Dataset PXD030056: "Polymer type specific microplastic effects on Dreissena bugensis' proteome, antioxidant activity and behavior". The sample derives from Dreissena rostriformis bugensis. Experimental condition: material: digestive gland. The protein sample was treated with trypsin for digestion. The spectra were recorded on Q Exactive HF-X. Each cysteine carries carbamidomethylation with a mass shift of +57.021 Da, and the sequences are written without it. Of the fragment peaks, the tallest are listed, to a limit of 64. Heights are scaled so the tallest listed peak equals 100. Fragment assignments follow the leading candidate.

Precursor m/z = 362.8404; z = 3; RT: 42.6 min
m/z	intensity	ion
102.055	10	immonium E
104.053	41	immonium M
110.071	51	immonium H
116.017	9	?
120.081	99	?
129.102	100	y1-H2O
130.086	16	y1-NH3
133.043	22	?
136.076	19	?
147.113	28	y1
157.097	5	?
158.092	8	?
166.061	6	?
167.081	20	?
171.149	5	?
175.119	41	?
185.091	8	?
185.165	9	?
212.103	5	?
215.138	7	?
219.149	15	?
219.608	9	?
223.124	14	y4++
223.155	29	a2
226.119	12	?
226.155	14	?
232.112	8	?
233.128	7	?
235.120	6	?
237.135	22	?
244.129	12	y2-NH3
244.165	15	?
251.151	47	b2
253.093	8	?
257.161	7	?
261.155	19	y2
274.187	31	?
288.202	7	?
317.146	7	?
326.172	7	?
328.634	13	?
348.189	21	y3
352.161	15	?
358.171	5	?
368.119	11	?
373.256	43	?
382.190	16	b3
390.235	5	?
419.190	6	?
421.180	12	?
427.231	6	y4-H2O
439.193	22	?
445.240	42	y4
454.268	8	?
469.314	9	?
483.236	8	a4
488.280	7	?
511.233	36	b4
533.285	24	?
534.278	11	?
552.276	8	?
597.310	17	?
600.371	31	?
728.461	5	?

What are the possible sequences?
HLMEMPSNK (prob. 99%)

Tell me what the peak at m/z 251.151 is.
It is b2 at m/z 251.151: the first 2 residues (HL), charge 1+.

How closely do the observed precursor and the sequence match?
Since the calculated m/z is 362.8405, the error works out to -0.4 ppm.

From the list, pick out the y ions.
y1, y2, y3 and y4.

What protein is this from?
Cytosol aminopeptidase (DPMN_167154, A0A9D4IYI9, Dreissena polymorpha), residues 185 to 193.